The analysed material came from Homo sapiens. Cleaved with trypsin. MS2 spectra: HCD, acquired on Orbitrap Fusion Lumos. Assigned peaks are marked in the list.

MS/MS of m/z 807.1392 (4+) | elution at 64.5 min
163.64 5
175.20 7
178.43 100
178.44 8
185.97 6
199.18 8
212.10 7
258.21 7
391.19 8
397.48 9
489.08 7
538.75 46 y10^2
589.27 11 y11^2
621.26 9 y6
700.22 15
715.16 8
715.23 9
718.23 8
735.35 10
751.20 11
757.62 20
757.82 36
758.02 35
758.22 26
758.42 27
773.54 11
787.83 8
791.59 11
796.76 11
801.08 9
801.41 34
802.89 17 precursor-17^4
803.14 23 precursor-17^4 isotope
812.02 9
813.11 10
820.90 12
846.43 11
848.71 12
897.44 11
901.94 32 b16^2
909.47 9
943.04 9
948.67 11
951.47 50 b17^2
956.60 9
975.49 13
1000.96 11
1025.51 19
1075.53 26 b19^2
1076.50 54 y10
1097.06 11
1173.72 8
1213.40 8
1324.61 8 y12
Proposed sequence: C[Pyro-carbamidomethyl]KEVKVEKPTADAEAYVFTPNMIC[Carbamidomethyl]AGGEK (prob. 30%); none of these (prob. 70%)
Observed mass: 3224.528 Da